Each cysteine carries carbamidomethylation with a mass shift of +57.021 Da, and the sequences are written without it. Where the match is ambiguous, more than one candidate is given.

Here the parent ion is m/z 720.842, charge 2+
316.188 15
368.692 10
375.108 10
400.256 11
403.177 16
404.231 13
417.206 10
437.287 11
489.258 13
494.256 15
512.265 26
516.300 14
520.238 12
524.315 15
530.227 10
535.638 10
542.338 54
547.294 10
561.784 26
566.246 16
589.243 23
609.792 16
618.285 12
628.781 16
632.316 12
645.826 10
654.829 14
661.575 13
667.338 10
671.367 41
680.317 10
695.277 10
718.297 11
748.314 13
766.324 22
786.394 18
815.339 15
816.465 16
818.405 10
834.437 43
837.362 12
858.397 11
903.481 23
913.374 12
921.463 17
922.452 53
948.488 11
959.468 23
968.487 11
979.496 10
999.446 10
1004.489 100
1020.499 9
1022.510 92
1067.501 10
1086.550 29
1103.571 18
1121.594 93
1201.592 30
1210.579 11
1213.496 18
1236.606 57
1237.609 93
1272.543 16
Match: KASVGVEYSTVDAD [99%]
Modified residues: none
Formula: C61H97N15O25
Monoisotopic mass: 1439.6780 Da
Explained intensity: 41%
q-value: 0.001
Precursor neutral mass: 1439.669 Da
Residues the ladder does not order: K1-V6, A13-D14
Identified fragments: 542.338 = b6, 671.367 = b7, 834.437 = b8, 921.463 = b9, 1022.510 = b10, 1121.594 = b11, 1236.606 = b12, 589.243 = y6-H2O, 524.315 = b6-H2O, 1004.489 = b10-H2O, 1103.571 = b11-H2O, 609.792 = b12-H2O^2, 645.826 = b13-NH3^2

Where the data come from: Peptides were generated by digestion with trypsin. Which instrument? timsTOF Pro.